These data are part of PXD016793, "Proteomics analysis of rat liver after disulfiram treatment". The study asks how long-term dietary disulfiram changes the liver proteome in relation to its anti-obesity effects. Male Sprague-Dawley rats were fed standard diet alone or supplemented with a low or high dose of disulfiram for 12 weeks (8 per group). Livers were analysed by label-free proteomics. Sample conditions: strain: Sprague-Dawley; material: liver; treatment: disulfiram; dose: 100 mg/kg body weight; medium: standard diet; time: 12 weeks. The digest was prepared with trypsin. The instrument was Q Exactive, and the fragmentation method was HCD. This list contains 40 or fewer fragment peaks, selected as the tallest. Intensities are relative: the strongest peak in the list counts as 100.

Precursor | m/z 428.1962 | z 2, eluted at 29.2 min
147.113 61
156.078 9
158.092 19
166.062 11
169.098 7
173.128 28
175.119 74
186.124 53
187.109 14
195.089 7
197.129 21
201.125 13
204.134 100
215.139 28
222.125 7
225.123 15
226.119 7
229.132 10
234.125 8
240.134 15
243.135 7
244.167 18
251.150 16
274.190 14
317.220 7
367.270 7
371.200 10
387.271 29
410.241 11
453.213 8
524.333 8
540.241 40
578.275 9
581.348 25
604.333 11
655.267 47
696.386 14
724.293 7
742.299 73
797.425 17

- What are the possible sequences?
  LSDSYDR
Confidence: high

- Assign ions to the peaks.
  y1-NH3 (158.092), a2 (173.128), y1 (175.119), b2 (201.125), y3 (453.213), y4 (540.241), y5 (655.267), y6-H2O (724.293), y6 (742.299)

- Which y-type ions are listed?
  y1, y3, y4, y5 and y6.